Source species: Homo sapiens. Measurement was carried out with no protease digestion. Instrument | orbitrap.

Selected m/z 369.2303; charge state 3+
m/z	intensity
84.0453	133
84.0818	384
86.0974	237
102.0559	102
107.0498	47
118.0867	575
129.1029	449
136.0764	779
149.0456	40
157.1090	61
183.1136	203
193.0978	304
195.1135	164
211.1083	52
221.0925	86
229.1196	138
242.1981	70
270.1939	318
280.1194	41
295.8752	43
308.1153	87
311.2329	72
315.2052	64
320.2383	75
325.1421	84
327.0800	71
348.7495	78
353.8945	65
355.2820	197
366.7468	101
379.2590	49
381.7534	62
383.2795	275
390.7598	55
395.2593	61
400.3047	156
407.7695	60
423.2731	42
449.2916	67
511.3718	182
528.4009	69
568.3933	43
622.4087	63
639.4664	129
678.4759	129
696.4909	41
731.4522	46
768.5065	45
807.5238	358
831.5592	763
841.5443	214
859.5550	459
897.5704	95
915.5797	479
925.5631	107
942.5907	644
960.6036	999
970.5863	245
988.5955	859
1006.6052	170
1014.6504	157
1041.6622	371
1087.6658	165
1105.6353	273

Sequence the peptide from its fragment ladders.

Precursor record: m/z 369.2303 | charge 3+ | neutral mass 1104.669 Da.

For the b series, read from the N-terminus and start from a proton (1.007):
b2 270.1939: +269.1866 = a gap that may be L/I + R (this step gives no order)
b3 383.2795: +113.0856 = L/I
b4 511.3718: +128.0923 = K
b5 639.4664: +128.0946 = K
b6 696.4909: +57.0245 = G
b7 859.5550: +163.0641 = Y
b8 988.5955: +129.0405 = E
Step from the last b ion to MH+ less water: 99.07 = V

Together the steps give [269.1866 Da]LKKGYEV, with each open stretch written as its mass. Read L as L or I.

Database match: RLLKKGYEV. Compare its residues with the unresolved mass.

269.1866: RL, 269.185 by calculation
Its calculated mass is 1104.666 Da, and the precursor gives 1104.669.

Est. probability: 0.99
Annotation: 84.0453 [immonium E-H2O], 84.0818 [immonium K-NH3], 86.0974 [immonium L/I], 102.0559 [immonium E], 118.0867 [y1], 136.0764 [immonium Y], 229.1196 [y2-H2O], 242.1981 [a2], 270.1939 [b2], 311.2329 [b5-H2O++], 320.2383 [b5++], 348.7495 [b6++], 355.2820 [a3], 383.2795 [b3], 511.3718 [b4], 639.4664 [b5], 678.4759 [b6-H2O], 696.4909 [b6], 831.5592 [a7], 841.5443 [b7-H2O], 859.5550 [b7], 960.6036 [a8], 970.5863 [b8-H2O], 988.5955 [b8]